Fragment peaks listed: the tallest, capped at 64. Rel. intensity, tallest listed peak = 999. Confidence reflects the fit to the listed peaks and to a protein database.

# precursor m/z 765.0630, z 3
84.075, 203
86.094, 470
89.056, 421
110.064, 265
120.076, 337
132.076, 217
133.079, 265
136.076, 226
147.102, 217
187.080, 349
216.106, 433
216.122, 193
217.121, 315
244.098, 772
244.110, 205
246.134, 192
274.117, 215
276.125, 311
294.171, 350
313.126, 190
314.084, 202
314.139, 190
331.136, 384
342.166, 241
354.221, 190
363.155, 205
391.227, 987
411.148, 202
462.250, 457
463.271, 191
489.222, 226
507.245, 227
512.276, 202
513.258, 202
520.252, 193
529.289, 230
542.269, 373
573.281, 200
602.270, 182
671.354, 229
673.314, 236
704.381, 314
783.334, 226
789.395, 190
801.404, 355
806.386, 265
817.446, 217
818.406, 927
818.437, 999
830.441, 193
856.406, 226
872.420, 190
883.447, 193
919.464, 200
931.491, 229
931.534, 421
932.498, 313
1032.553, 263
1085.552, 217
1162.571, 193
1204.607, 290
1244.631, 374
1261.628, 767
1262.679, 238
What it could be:
#1 GWFQSSLLIGC(cam)ILNNQAPFK: tentative
#2 GWFQSSLLLGC(cam)ILNNQAPFK: tentative
These differ only by I and L, which have the same mass.
Observed mass: 2292.167 Da
Explained peaks, assuming the first:
- y2, 294.171
- y3, 391.227
- y4, 462.250
- y6, 704.381
- y7, 818.406
- y8, 931.491
- y10, 1204.607
- y11, 1261.628
- b2, 244.110
- b7, 806.386
- b8, 919.464
- b9, 1032.553
- y5-NH3, 573.281
- y7-NH3, 801.404
- y11-NH3, 1244.631
- a2, 216.106
- internal-NQA, 314.139
- internal-IGC(cam), 331.136
- L/I immonium, 86.094

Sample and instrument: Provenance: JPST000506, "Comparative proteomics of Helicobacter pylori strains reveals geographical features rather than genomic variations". Sample conditions: organism: Helicobacter pylori. Proteolysis: trypsin.